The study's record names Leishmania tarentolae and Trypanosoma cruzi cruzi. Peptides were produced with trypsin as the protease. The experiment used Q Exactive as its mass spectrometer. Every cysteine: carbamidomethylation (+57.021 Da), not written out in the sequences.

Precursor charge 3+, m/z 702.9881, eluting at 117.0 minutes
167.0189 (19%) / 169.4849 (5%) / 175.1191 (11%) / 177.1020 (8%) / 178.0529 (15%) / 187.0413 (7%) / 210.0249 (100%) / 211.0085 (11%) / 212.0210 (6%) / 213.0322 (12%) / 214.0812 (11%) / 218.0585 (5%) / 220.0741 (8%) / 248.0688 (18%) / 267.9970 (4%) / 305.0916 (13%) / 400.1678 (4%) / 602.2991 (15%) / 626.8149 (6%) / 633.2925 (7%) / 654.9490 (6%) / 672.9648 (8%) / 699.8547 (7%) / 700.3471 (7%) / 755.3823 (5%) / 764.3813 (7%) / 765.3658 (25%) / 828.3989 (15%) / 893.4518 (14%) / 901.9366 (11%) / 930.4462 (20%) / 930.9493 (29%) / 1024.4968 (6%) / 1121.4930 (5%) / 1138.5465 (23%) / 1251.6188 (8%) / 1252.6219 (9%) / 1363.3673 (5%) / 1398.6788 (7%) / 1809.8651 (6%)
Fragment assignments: y1 +R = 175.1191, y5 = 602.2991, y6 +Y = 765.3658, y7 +K = 893.4518, y8 +M = 1024.4968, y9 +N = 1138.5465, y10 +L = 1251.6188, y11 +F = 1398.6788, y11++ = 699.8547, y13++ +EQ = 828.3989, y14++ +F = 901.9366, y15++ +G = 930.4462, b2 +SC = 248.0688, b3 +G = 305.0916, a2 = 220.0741, y15++ isotope = 930.9493, y10 isotope = 1252.6219
Sequence: SCGFEQFLNMKYGNQQR, near certain, 99%
Calculated monoisotopic mass: 2105.9411 Da; Share of listed intensity explained: 47%; Backbone bonds with an ion: 11 of 16; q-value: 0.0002; Observed mass: 2105.942 Da; Order not fixed by the main ion series: S1-C2, E5-Q6, G13-Q16